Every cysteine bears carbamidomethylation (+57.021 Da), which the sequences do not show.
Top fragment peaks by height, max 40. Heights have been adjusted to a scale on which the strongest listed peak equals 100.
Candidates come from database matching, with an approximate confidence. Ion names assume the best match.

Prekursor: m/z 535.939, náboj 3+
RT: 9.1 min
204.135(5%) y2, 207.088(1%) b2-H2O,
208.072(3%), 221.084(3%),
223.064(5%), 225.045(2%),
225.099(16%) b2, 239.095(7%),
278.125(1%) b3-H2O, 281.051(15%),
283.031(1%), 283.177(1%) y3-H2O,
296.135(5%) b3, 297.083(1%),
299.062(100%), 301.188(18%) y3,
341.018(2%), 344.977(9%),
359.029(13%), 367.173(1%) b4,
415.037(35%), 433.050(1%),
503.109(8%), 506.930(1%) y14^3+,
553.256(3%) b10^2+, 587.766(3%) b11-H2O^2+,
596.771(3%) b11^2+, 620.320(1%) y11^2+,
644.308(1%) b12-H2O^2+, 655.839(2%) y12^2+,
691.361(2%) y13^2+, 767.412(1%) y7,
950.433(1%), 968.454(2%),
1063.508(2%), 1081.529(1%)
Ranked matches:
  SHAAGSK[+72.0211]QHESIPGK: fair

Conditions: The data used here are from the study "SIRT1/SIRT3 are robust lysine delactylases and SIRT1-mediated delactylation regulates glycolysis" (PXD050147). Material from Homo sapiens was analysed. The sample: strain: HepG2; material: cells; health: hepatoblastoma; genotype: SIRT1 knockout; extract: lysine lactylation peptide enrichment (pan anti-Kla). The digest was prepared with trypsin. Mass spectrometer Q Exactive HF, fragmentation HCD.